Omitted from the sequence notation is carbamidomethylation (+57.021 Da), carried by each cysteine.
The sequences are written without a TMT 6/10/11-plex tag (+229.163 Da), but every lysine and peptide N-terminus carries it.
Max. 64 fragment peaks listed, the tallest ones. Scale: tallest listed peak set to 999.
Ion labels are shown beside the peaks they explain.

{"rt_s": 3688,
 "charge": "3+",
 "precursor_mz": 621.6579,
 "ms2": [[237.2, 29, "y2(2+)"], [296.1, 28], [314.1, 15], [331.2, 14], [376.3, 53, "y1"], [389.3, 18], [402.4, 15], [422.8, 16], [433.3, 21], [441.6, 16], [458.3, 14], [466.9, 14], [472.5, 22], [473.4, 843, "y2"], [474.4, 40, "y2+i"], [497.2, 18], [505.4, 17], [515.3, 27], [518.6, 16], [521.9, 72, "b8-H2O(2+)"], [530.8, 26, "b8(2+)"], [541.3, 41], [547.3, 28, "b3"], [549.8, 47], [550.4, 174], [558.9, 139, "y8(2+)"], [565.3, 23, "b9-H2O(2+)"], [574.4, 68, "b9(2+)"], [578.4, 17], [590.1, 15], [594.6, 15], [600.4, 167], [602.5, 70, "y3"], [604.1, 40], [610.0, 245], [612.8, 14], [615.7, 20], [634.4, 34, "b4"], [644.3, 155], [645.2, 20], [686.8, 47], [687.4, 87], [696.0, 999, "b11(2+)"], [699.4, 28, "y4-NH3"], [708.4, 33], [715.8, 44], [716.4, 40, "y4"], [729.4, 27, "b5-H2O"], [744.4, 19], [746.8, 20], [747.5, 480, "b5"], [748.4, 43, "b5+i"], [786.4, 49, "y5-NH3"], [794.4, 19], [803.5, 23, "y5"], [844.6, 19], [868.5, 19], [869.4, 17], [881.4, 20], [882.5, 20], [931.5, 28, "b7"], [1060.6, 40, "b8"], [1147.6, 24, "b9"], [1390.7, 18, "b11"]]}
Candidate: DMASLPSESNEPK
Confidence in the match: 0.99
Modifications: only the fixed ones | Monoisotopic mass: 1861.9497 Da | Precursor error: +1.2 ppm | Explained intensity: 67% | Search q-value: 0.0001 | Source protein: SEC23-interacting protein (SEC23IP, Q9Y6Y8) | Location: 734-746 | Precursor neutral mass: 1861.952 Da

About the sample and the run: Taxonomy: Homo sapiens. Sample details: run type: fraction series; strain: Jurkat; material: cells; health: T-cell acute lymphoblastic leukemia cell line; time: 4 hours; tmt channels: vehicle (DMSO) x3, ALV1 1 µM, ALV2 1 µM; fraction: 12. Peptides were generated by digestion with trypsin. Instrument: Orbitrap Fusion Lumos (fragmentation by CID). Fragment m/z values are accurate only to about 0.5.